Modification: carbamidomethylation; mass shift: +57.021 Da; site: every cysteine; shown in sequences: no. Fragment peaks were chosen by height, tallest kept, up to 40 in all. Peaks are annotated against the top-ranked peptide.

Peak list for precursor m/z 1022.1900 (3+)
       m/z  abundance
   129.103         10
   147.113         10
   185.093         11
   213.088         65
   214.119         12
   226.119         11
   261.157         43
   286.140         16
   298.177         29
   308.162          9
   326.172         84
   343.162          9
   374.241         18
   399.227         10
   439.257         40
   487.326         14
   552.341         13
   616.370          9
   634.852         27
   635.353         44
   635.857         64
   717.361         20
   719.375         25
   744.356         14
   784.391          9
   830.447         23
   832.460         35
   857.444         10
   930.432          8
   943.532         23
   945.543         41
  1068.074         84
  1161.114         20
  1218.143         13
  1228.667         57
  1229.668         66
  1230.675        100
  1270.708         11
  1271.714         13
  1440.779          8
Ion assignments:
147.113  y1 +K
635.353  y11^2
1440.779  y13 +GN
1068.074  y19^2
1161.114  y20^2 +W
1218.143  y21^2 +N
214.119  b2 +VN
343.162  b3 +E
744.356  b7
930.432  b8 +W
129.103  y1-18
635.857  y11^2 M+1
Best match: VNESSLNWPQLENIGNFIKAIQAYGMK, good, 90%
Modifications: none | Elemental formula: C138H214N36O41S | Calculated mass: 3063.5488 Da | Error: -0.2 ppm | Cleavages seen: 8 of 26 | Protein's organism: Homo sapiens

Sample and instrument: Sampled organism(s): Homo sapiens. The peptides result from digestion with trypsin. Fragmentation mode: HCD.